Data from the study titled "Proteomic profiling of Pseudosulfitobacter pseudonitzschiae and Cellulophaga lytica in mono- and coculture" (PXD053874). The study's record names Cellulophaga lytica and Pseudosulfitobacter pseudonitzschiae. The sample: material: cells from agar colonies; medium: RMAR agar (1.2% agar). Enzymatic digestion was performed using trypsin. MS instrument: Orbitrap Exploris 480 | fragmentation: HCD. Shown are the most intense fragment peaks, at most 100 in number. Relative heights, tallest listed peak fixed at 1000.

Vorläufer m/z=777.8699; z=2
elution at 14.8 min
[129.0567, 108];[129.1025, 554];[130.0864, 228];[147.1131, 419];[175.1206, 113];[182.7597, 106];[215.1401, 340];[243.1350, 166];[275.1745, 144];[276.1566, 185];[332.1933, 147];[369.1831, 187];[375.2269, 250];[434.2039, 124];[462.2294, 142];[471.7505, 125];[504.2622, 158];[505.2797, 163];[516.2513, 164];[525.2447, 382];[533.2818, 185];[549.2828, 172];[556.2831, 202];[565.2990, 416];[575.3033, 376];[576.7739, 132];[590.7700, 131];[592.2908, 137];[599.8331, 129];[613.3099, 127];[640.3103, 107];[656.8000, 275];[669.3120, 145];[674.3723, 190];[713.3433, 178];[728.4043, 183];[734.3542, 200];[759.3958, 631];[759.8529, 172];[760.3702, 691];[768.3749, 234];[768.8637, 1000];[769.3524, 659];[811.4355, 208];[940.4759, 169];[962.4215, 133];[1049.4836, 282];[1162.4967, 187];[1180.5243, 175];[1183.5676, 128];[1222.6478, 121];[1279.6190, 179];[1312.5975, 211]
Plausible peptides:
1. ELENEEHVAEVEK (very strong)
Modified residues: none | Backbone bonds with an ion: 11 of 12 | Protein: Probable transcriptional regulatory protein Celly_2583 (Celly_2583, F0RIQ6) | Species: Cellulophaga lytica | Neutral mass: 1553.725 Da | Order not fixed by the main ion series: N4-E5
Ion assignments: 129.1025 [y1-H2O], 130.0864 [y1-NH3], 147.1131 [y1], 215.1401 [a2], 243.1350 [b2], 276.1566 [y2], 375.2269 [y3], 462.2294 [y8-NH3(2+)], 504.2622 [y4], 575.3033 [y5], 590.7700 [b10(2+)], 592.2908 [y10(2+)], 656.8000 [y11(2+)], 674.3723 [y6], 713.3433 [y12(2+)], 768.8637 [precursor-H2O(2+)], 769.3524 [precursor-NH3(2+)], 811.4355 [y7], 940.4759 [y8], 962.4215 [b8-H2O], 1162.4967 [b10-H2O], 1180.5243 [b10], 1183.5676 [y10], 1312.5975 [y11]